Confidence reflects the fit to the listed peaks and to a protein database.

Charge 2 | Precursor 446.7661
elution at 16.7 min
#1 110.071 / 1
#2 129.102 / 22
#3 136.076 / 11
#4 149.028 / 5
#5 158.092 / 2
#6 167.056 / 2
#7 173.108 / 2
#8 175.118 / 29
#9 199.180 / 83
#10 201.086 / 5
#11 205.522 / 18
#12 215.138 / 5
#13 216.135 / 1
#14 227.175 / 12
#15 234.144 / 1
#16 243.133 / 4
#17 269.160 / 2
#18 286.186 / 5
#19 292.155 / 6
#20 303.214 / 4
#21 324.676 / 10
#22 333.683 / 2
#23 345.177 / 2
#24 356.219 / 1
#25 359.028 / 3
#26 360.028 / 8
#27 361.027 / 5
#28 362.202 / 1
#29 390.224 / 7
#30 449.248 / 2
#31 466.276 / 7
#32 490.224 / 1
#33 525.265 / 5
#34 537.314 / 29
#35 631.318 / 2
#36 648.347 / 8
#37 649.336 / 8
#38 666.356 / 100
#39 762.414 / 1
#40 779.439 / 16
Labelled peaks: {"175.118": "y1 +R", "303.214": "y2 +K", "466.276": "y3 +Y", "537.314": "y4 +A", "269.160": "y4^2", "666.356": "y5 +E", "333.683": "y5^2", "779.439": "y6 +I", "390.224": "y6^2", "227.175": "b2 +LI", "356.219": "b3 +E", "158.092": "y1-NH3", "286.186": "y2-NH3", "449.248": "y3-NH3", "648.347": "y5-H2O", "649.336": "y5-NH3", "324.676": "y5-H2O^2", "762.414": "y6-NH3", "199.180": "a2", "201.086": "int EA", "215.138": "int IE-CO", "243.133": "int IE", "136.076": "immonium Y"}
Top candidate: LIEAYKR - 99%
Elemental formula: C41H69N11O11; Intensity explained: 80%; Cleavages seen: 6 of 6; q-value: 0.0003; Stretches of unproven order: none

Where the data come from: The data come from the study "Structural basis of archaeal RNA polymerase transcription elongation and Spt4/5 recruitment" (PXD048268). Organism: Pyrococcus furiosus. Recorded for this sample: material: His-tag affinity eluate from cell lysate; genotype: His-tagged rpoD (RNA polymerase subunit D); treatment: pulldown bait: His-tagged RNA polymerase; time: 12 hours growth; medium: half-strength SME with yeast extract, peptone, pyruvate; setting: 95 °C, anaerobic. Digestion: trypsin. The experiment used Q Exactive HF as its mass spectrometer.